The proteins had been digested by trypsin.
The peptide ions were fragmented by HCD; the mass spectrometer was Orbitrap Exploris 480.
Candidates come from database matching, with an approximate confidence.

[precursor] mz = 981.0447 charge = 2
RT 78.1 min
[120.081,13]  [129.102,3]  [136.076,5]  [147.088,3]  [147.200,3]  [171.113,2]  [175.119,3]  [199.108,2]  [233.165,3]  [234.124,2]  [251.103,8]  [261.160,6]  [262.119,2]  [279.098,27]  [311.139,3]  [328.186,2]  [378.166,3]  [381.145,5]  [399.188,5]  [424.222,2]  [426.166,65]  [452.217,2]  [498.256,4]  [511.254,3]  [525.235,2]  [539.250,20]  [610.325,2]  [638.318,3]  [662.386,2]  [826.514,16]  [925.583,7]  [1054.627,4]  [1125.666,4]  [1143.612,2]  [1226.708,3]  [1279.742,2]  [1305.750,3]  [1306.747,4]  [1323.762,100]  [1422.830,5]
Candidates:
#1 DYFLVPTAEVPLTNLLR [firm]
Chemical formula: C92H145N21O26
Matched intensity: 92%
Cleavages seen: 10 of 16
Measured neutral mass: 1960.075 Da
Assigned peaks: y12 at 1323.762, b3 at 426.166, b2 at 279.098, b4 at 539.250, y7 at 826.514, F immonium at 120.081, a2 at 251.103, y8 at 925.583, int(FL) at 261.160, y13 at 1422.830, Y immonium at 136.076, int(PTAE) at 399.188, y9 at 1054.627, int(PTAEV) at 498.256, y12-17 at 1306.747, y10 at 1125.666, y12-18 at 1305.750, y1 at 175.119, b5 at 638.318, a4 at 511.254, int(FL-28) at 233.165, y11 at 1226.708, int(YF) at 311.139, a5 at 610.325, int(PT) at 199.108, y12(2+) at 662.386, int(YFL) at 424.222, int(PT-28) at 171.113